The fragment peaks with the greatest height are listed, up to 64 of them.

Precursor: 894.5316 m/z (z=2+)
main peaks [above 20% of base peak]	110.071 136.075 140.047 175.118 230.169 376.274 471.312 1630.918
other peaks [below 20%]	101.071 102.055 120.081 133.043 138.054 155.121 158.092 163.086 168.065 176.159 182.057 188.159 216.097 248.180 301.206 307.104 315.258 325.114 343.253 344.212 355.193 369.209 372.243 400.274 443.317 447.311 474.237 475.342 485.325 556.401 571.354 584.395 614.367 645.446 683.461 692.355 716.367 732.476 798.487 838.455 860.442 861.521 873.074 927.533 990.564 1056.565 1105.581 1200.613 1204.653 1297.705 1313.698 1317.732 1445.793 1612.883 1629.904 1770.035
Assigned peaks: {"102.055": "immonium E", "230.169": "tag ion", "315.258": "a1+", "343.253": "b1+", "376.274": "y1+", "400.274": "b2+", "443.317": "a3+", "471.312": "b3+", "475.342": "y2+", "556.401": "a4+", "584.395": "b4+", "645.446": "y4+", "683.461": "b5+", "732.476": "y5+", "798.487": "b6+", "861.521": "y6+", "927.533": "b7+", "990.564": "y7+", "1056.565": "b8+", "1105.581": "y8+", "1200.613": "b10+", "1204.653": "y9+", "1313.698": "b11+", "1317.732": "y10+", "1445.793": "y12+"}
Likeliest peptide: (tmt)-LGAIVDEESGLVK(tmt) [99%]
Molecular formula: C74[13C]8H140N16[15N]2O25 | Theoretical neutral mass: 1787.0446 Da | Mass error: +2.3 ppm | Share of listed intensity explained: 49% | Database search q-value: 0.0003 | Species: Nematostella vectensis | Order not shown by the fragments: none

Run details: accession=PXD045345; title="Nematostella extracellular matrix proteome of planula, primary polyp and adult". The specimen is from Nematostella vectensis. Sample details: material: decellularized mesoglea (extracellular matrix). The digesting enzyme was trypsin. The data come from Q Exactive.